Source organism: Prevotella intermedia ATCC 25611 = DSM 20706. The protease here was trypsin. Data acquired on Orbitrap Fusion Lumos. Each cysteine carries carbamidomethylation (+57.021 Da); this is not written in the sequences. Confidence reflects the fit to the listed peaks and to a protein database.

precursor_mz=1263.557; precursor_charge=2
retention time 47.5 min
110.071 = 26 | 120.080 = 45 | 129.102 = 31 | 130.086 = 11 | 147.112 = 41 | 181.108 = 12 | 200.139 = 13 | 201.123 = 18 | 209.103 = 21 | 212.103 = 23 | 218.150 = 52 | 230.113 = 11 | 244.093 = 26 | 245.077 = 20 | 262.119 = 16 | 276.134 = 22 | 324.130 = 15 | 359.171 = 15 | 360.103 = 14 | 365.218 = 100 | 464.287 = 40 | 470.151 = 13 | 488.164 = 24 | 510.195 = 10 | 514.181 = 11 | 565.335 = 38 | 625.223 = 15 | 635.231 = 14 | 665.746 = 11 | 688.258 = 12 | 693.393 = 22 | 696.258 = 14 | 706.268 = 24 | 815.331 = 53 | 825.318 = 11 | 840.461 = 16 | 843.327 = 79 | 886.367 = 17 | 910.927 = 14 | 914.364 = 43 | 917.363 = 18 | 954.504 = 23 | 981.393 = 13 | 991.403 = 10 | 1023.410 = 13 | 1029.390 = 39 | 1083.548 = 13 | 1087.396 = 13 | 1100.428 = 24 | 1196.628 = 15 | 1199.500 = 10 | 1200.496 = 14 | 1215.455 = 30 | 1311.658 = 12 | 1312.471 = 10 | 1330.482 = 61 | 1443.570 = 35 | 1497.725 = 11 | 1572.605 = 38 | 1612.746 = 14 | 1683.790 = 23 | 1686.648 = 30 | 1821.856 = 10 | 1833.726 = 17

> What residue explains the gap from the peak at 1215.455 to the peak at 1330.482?
That is a gap of 115.027, so it matches aspartate (D) (residue mass 115.027).

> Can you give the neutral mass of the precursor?
2525.099 Da, calculated as (m/z − 1.00728) × 2.

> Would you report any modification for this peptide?
No, nothing to report.

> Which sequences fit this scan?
{"GADEDFAHADADDLENFQTVFAK": "99%"}

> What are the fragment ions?
  147.112 y1 +K
  218.150 y2 +A
  365.218 y3 +F
  464.287 y4 +V
  565.335 y5 +T
  693.393 y6 +Q
  840.461 y7 +F
  954.504 y8 +N
  1083.548 y9 +E
  1196.628 y10 +L
  1311.658 y11 +D
  1497.725 y13 +AD
  1612.746 y14 +D
  1683.790 y15 +A
  910.927 y16++ +H
  244.093 b3 +GAD
  488.164 b5 +ED
  635.231 b6 +F
  706.268 b7 +A
  843.327 b8 +H
  914.364 b9 +A
  1029.390 b10 +D
  1100.428 b11 +A
  1215.455 b12 +D
  1330.482 b13 +D
  665.746 b13++
  1443.570 b14 +L
  1572.605 b15 +E
  1686.648 b16 +N
  1833.726 b17 +F
  917.363 b17++
  981.393 b18++ +Q
  129.102 y1-H2O
  130.086 y1-NH3
  200.139 y2-H2O
  201.123 y2-NH3
  470.151 b5-H2O
  688.258 b7-H2O
  825.318 b8-H2O
  1312.471 b13-H2O
  1023.410 b19-NH3++
  815.331 a8
  886.367 a9
  181.108 int. AH-CO
  209.103 int. AH
  212.103 int. QT-H2O
  230.113 int. QT
  245.077 int. DE
  262.119 int. NF
  276.134 int. FQ
  324.130 int. HAD
  360.103 int. DED
  110.071 imm(H)
  120.080 imm(F)

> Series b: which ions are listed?
b3, b5, b6, b7, b8, b9, b10, b11, b12, b13, b14, b15, b16, b17 and b18.